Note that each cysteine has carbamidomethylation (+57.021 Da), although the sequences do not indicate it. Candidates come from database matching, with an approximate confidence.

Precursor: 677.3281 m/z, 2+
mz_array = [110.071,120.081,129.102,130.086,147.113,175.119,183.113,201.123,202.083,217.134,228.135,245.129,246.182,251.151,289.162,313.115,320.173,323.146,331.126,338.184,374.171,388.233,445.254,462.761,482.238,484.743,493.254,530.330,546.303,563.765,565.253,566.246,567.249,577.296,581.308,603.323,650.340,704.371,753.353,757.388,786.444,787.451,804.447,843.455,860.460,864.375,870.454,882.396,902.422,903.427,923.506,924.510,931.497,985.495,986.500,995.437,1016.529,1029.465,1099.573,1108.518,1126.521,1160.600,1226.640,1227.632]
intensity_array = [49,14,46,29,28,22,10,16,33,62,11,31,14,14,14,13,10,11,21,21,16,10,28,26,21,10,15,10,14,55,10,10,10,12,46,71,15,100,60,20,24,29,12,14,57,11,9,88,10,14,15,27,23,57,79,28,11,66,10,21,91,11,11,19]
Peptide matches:
1) GAVPFEGDVGSYR | very strong, 99%
Mods: none
Calculated monoisotopic mass: 1352.6361 Da
Precursor error: +4.1 ppm
Share of listed intensity explained: 31%
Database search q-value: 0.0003
Protein: Conserved protein (Rv3207c, O05859)
Residues: 206-218
Measured neutral mass: 1352.642 Da
Stretches of unproven order: G1-V3, G7-D8, G10-S11
Matched peaks: 120.081 (Imm-F) | 175.119 (y1) | 228.135 (b3) | 320.173 (y2-H2O) | 338.184 (y2) | 374.171 (internal PFE) | 482.238 (y4) | 563.765 (y10++) | 581.308 (y5) | 753.353 (y7) | 882.396 (y8) | 1029.465 (y9) | 1108.518 (y10-H2O) | 1126.521 (y10)
Apparently also in the isolation window: KLASENNIDLAGVTGTGVGGR [z=3] - 289.162 (y3) | 388.233 (y4) | 445.254 (y5) | 546.303 (y6) | 603.323 (y7) | 704.371 (y8) | 757.388 (b7) | 860.460 (y10) | 931.497 (y11) | 985.495 (b9) | 1226.640 (b12)

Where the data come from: The sample comes from Mycobacterium tuberculosis H37Rv. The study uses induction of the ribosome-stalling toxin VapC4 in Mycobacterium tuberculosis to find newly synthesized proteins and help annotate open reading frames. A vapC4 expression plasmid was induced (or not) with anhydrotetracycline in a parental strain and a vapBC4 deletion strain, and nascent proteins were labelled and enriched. Protein digestion was performed with trypsin. The peptides were measured on Orbitrap Eclipse.